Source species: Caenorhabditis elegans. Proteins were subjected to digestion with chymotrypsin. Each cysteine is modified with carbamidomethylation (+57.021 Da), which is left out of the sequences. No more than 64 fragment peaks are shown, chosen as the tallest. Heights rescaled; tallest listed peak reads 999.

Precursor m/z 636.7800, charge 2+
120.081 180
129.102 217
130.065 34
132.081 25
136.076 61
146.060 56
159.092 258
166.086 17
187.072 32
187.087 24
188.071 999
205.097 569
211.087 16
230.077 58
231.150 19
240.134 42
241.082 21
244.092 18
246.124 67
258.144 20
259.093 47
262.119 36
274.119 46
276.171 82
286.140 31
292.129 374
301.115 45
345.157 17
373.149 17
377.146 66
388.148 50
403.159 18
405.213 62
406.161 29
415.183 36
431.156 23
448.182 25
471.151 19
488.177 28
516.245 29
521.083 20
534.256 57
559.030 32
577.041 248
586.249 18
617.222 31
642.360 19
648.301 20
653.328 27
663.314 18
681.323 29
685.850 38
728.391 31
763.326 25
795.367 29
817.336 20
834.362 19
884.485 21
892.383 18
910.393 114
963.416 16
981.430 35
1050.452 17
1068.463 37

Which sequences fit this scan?
FKEEFNDASW, probability 99%

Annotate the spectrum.
imm(F) (120.081), imm(W) (159.092), int(DA) (187.072), y1-H2O (187.087), y1 (205.097), int(ND) (230.077), int(KE-H2O) (240.134), int(EE-H2O) (241.082), int(KE) (258.144), int(EE) (259.093), int(FN) (262.119), y2-H2O (274.119), b2 (276.171), y2 (292.129), int(NDA) (301.115), y3-H2O (345.157), int(FND) (377.146), int(NDAS) (388.148), b3 (405.213), int(EEF) (406.161), int(FNDA) (448.182), b4-H2O (516.245), b4 (534.256), a5 (653.328), b5-H2O (663.314), b5 (681.323), b6 (795.367), b7-H2O (892.383), b7 (910.393), b8-H2O (963.416), b8 (981.430), b9-H2O (1050.452), b9 (1068.463)

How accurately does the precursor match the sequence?
The m/z calculates to 636.7802, so the error is -0.3 ppm.